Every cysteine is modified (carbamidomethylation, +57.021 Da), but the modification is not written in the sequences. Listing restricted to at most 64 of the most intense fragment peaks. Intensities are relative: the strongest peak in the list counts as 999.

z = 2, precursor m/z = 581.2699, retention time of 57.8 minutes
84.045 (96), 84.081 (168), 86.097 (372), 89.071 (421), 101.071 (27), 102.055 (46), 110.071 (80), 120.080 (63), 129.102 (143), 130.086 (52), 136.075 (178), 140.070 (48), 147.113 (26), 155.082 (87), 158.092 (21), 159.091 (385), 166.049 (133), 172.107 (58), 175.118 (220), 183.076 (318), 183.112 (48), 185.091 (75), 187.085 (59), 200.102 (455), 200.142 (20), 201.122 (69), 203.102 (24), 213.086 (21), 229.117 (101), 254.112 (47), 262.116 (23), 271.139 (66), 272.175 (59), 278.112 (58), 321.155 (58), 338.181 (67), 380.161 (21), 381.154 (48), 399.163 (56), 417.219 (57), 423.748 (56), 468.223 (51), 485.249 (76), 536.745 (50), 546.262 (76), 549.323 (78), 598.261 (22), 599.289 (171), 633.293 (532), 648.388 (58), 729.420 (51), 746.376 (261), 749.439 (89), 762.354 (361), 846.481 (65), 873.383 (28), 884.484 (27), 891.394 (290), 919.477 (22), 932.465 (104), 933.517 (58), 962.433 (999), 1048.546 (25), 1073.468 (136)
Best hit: AQAEYNFYR
Estimated confidence: firm
Error: +0.2 ppm; Share of listed intensity explained: 49%; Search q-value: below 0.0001; Organism: Mytilus edulis; Observed mass: 1160.525 Da; Residues the ladder does not order: A1-Q2
What each peak is:
84.045 immonium E-H2O
101.071 immonium Q
102.055 immonium E
120.080 immonium F
136.075 immonium Y
158.092 y1-NH3
172.107 a2
175.118 y1
183.076 b2-NH3
200.102 b2
254.112 b3-NH3
262.116 int. NF
271.139 b3
278.112 int. YN
321.155 y2-NH3
338.181 y2
468.223 y3-NH3
485.249 y3
536.745 y8-H2O 2+
599.289 y4
762.354 y5
873.383 y6-H2O
891.394 y6
962.433 y7
1073.468 y8-NH3

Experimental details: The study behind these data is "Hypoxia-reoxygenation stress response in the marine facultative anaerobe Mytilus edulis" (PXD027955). The sample was obtained from Mytilus edulis. Recorded for this sample: material: digestive gland mitochondria; extract: phosphoprotein enrichment; treatment: hypoxia-reoxygenation (10 min anoxia, 15 min reoxygenation). Digestion: trypsin. Run on Q Exactive.